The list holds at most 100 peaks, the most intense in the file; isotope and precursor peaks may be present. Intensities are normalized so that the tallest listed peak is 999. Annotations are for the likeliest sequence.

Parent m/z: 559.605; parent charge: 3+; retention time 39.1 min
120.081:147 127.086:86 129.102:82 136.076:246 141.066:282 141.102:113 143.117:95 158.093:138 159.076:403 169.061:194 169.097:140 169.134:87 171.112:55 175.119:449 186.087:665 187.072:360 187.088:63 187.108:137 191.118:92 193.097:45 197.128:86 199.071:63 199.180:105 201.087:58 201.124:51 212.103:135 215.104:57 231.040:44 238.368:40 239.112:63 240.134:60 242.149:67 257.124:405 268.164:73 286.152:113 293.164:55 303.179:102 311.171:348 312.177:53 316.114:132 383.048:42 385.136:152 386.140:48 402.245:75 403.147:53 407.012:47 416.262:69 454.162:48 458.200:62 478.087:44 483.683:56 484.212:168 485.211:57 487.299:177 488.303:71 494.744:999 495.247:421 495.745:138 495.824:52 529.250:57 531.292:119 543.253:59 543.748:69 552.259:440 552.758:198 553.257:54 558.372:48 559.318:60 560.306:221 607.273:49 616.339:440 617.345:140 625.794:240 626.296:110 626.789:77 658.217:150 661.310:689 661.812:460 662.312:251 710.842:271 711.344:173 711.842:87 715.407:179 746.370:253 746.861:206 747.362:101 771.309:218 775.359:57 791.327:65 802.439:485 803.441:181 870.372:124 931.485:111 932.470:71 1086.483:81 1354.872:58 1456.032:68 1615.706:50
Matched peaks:
ion	m/z
imm. F	120.081
internal-AV-CO	143.117
a2	158.093
b2-NH3	169.061
internal-AV	171.112
y1	175.119
b2	186.087
b2 M+1	187.088
b3-H2O	239.112
internal-AVA	242.149
b3	257.124
y2-NH3	286.152
y2	303.179
y3	402.245
internal-DGRE	458.200
y8++	494.744
y8++ M+1	495.247
y8++ M+2	495.745
y4	531.292
y9-H2O++	543.253
y9-NH3++	543.748
y9++	552.259
y9++ M+1	552.758
y9++ M+2	553.257
y10++	625.794
y10++ M+1	626.296
y11++	661.310
y11++ M+1	661.812
y11++ M+2	662.312
y12++	710.842
y12++ M+1	711.344
y12++ M+2	711.842
y13++	746.370
y6	775.359
y9-NH3	1086.483
ID: ANAVAFDGREDEVQR 0.99
PTMs: none; Formula: C69H109N23O26; Calculated monoisotopic mass: 1675.7914 Da; Intensity explained: 51%; From protein: ubiquitinyl hydrolase 1 (PTSG_09392, F2UMH7); Protein positions: 2782-2796; Organism: Salpingoeca rosetta; Precursor neutral mass: 1675.793 Da

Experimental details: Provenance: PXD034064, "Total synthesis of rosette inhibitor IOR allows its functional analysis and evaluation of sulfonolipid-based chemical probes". Protease used: trypsin.